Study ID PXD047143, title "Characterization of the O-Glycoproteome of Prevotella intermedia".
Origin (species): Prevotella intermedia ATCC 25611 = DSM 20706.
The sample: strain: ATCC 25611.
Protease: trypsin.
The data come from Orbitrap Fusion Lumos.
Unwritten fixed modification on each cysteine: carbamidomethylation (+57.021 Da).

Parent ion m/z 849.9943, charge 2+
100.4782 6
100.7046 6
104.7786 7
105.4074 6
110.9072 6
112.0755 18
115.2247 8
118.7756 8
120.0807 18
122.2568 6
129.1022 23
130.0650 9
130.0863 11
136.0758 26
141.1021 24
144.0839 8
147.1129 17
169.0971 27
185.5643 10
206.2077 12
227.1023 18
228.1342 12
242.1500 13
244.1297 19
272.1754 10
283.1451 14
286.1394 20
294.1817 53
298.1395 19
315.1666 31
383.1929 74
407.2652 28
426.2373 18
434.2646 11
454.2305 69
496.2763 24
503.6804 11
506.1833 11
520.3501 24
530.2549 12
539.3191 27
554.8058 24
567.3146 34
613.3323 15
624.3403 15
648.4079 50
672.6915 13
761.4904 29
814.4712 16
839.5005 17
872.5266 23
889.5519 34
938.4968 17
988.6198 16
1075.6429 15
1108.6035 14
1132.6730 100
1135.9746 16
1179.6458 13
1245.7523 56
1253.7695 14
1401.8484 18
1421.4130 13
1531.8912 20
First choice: APEK[+27.9949]LGSVQIGALLFK - 0.90
Mods: formylation on K4
Formula: C79H131N19O22
Precursor mass error: +1.4 ppm
Precursor neutral mass: 1697.974 Da
Residues the ladder does not order: none
Labelled peaks: 120.0807 is F immonium | 129.1022 is y1-H2O | 130.0863 is y1-NH3 | 141.1021 is a2 | 147.1129 is y1 | 169.0971 is b2 | 227.1023 is int. PE | 228.1342 is int. VQ | 242.1500 is int. QI | 244.1297 is int. GSV | 286.1394 is int. EK[+27.9949] | 294.1817 is y2 | 298.1395 is b3 | 315.1666 is int. SVQ | 383.1929 is int. PEK[+27.9949] | 407.2652 is y3 | 426.2373 is a4 | 454.2305 is b4 | 496.2763 is int. PEK[+27.9949]L | 520.3501 is y4 | 539.3191 is a5 | 554.8058 is b11 2+ | 567.3146 is b5 | 624.3403 is b6 | 648.4079 is y6 | 761.4904 is y7 | 814.4712 is y15 2+ | 872.5266 is y8-NH3 | 889.5519 is y8 | 938.4968 is b9 | 988.6198 is y9 | 1075.6429 is y10 | 1108.6035 is b11 | 1132.6730 is y11 | 1179.6458 is b12 | 1245.7523 is y12 | 1401.8484 is y13